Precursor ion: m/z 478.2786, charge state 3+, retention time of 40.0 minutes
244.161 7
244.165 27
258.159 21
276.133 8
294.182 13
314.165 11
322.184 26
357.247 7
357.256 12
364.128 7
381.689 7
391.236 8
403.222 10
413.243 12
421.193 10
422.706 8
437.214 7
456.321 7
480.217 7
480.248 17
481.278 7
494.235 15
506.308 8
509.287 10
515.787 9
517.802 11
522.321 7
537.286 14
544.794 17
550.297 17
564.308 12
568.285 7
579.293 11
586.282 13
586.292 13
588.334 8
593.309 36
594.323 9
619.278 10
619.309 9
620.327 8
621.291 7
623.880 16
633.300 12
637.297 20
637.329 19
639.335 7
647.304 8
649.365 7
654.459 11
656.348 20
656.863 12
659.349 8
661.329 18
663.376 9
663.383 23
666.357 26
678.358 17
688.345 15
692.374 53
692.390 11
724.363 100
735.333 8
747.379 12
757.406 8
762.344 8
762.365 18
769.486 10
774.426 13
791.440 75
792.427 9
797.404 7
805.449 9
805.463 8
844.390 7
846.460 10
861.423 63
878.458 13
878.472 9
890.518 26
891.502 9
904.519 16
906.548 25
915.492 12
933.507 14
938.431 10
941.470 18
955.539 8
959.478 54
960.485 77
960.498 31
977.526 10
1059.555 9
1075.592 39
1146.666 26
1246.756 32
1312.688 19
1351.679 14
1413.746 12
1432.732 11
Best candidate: WVIQHDVVVIPK
Estimated probability: 0.90
Mods: none; Molecular formula: C69H109N17O16; Theoretical neutral mass: 1431.8238 Da; Error: -6.9 ppm; Bond coverage: 9 of 11; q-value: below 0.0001; Precursor neutral mass: 1431.814 Da; Order not shown by the fragments: V2-I3, P11-K12
Identified fragments:
b7-NH3: 861.423
y11: 1246.756
b8-NH3: 960.498
y2: 244.165
y8: 906.548
a2: 258.159
b6-NH3: 762.365
y11++: 623.880
b7: 878.458
y9++: 517.802
y6: 654.459
y7: 769.486
b8: 977.526
b4-H2O: 509.287
b9-NH3: 1059.555
y3: 357.247
y4: 456.321
b6-NH3++: 381.689

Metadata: Organism(s): Chryseobacterium nematophagum. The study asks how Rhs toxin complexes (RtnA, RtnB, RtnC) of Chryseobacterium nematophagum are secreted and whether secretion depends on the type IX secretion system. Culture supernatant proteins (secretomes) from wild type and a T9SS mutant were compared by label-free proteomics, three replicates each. Sample details: material: culture supernatant (secreted proteins); time: overnight culture; extract: TCA precipitation. Cleaved with trypsin. Instrument of acquisition: timsTOF HT.